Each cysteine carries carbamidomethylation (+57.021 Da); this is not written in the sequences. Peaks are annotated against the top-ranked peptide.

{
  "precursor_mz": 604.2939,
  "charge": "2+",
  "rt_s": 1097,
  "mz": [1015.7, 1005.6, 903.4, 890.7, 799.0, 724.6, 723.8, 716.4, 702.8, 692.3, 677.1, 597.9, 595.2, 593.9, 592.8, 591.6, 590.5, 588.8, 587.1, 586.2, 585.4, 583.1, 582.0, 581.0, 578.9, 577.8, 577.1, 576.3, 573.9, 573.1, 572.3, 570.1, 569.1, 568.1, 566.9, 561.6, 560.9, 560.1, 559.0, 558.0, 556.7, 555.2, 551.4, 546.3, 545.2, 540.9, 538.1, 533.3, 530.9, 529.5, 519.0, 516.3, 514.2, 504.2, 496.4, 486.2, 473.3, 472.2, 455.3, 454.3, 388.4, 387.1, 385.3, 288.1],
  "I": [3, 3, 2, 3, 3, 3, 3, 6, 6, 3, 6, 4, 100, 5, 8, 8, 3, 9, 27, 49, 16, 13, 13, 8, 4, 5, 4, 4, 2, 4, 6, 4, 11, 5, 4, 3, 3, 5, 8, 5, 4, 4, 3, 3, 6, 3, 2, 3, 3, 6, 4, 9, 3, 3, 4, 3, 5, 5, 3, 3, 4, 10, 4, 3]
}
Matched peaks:
288.1 → y2+
387.1 → b4-H2O+ or y3+
516.3 → y4+
585.4 → y5-H2O+
586.2 → y5-NH3+
595.2 → prec-H2O++
692.3 → b7+
716.4 → y6+
ID: DSDSSLSEVLR
Estimated confidence: 98%
PTMs: none; Molecular formula: C48H82N14O22; Intensity explained: 40%; Bond coverage: 3 of 10; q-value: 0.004

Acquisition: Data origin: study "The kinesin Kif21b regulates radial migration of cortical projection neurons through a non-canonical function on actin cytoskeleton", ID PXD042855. organism=Mus musculus. Recorded for this sample: material: brain cortex; time: embryonic day 18. Enzymatic digestion was performed using trypsin. The spectra come from Orbitrap Exploris 480, and fragmentation was by CID. The fragment scans are low resolution (about ±0.5 m/z).